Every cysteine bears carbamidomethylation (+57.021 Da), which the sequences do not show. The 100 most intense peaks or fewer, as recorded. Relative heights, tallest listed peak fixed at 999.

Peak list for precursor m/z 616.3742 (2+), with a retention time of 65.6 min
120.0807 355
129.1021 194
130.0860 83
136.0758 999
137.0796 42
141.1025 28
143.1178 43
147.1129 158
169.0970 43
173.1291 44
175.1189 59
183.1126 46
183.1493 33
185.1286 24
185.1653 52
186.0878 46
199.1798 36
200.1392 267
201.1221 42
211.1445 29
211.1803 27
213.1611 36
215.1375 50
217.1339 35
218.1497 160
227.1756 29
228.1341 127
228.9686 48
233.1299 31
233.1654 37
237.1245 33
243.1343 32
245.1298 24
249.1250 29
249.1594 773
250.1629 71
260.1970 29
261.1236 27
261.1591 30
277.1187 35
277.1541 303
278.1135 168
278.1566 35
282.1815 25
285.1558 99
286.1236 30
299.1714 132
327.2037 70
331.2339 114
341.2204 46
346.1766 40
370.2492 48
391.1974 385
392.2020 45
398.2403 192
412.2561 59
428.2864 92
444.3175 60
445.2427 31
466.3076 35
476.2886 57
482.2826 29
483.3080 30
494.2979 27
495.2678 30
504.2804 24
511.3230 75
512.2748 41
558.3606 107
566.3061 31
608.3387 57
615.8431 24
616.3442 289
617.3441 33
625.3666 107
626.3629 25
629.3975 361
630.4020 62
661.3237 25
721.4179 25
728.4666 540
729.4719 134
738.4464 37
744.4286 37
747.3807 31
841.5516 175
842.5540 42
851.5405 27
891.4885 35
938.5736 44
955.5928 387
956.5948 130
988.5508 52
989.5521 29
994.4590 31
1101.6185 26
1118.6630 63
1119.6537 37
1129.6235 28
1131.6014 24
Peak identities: 147.1129 y1, 218.1497 y2, 331.2339 y3, 444.3175 y4, 558.3606 y5, 629.3975 y6, 728.4666 y7, 841.5516 y8, 955.5928 y9, 1118.6630 y10, 277.1541 b2, 391.1974 b3, 504.2804 b4, 129.1021 y1-H2O, 130.0860 y1-NH3, 200.1392 y2-H2O, 201.1221 y2-NH3, 938.5736 y9-NH3, 249.1594 a2, 476.2886 a4, 185.1286 int IA, 185.1653 int IV-CO, 186.0878 int AN, 199.1798 int LI-CO, 213.1611 int IV, 227.1756 int LI, 228.1341 int NI, 278.1135 int YN, 285.1558 int VAN, 299.1714 int ANL, 327.2037 int NIV, 341.2204 int NLI, 398.2403 int NIVA, 412.2561 int ANLI, 136.0758 imm. Y, 137.0796 imm. Y isotope, 250.1629 a2 isotope, 278.1566 b2 isotope, 392.2020 b3 isotope, 630.4020 y6 isotope, 729.4719 y7 isotope, 842.5540 y8 isotope, 956.5948 y9 isotope
Possible identities:
1) LYNIVANLIAK (confidence 99%)
Precursor error: +0.2 ppm
Share of listed intensity explained: 72%
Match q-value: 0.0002
Order not shown by the fragments: none

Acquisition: Sample conditions: organism: Metallosphaera javensis and Candidatus Micrarchaeota ARM-1; material: whole cells; treatment: co-culture with symbiont ARM-1. The proteins had been digested by trypsin. Run on Orbitrap Exploris 480, fragmented with HCD.